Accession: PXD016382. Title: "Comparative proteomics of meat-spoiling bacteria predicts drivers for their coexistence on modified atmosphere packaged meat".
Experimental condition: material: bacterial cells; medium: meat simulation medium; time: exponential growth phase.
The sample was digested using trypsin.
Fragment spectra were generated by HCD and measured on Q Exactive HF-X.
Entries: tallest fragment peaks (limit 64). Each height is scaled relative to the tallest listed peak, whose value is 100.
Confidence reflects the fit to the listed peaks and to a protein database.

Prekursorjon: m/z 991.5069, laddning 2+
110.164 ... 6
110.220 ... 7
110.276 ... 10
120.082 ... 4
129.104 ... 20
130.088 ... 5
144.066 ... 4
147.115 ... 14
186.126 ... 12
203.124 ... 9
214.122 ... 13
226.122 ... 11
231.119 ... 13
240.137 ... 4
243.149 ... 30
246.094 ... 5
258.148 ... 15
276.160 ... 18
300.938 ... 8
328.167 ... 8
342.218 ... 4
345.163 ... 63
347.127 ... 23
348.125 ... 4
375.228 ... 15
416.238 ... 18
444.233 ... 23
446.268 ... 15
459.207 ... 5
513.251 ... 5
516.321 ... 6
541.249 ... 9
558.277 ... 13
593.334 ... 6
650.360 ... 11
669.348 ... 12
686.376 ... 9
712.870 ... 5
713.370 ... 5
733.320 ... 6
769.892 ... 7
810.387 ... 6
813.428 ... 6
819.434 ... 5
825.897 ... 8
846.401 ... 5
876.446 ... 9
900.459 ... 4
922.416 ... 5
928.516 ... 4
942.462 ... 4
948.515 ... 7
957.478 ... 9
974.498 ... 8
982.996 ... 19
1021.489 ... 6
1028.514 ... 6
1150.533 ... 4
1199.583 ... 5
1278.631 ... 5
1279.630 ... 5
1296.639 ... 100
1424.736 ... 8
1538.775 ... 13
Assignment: VMNVNKPGNAGSYGFAVEK
Probability correct: 99%
Alternatives: none
Mods: none | Molecular formula: C87H136N24O27S | Calculated mass: 1980.9727 Da | Precursor mass error: +13.4 ppm | Matched intensity: 79% | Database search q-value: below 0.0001 | Species: Leuconostoc gelidum | Neutral mass: 1980.999 Da
Assignments: y1 147.115, y2 276.160, y3 375.228, y4 446.268, y5 593.334, y6 650.360, y7 813.428, y8 900.459, y9 957.478, y10 1028.514, y12 1199.583, y13 1296.639, y14 1424.736, y14(2+) 712.870, y15 1538.775, y15(2+) 769.892, y16(2+) 819.434, y17(2+) 876.446, b2 231.119, b3 345.163, b4 444.233, b5 558.277, b6 686.376, y1-H2O 129.104, y1-NH3 130.088, y2-H2O 258.148, y13-H2O 1278.631, b5-NH3 541.249, b6-NH3 669.348, a2 203.124, a4 416.238, parent-NH3(2+) 982.996, NV-CO internal 186.126, NV internal 214.122, NK internal 243.149, MN internal 246.094, NVN internal 328.167, VNK internal 342.218, MNVN internal 459.207, Imm-F 120.082, y14(2+) 13C 713.370, y13-H2O 13C 1279.630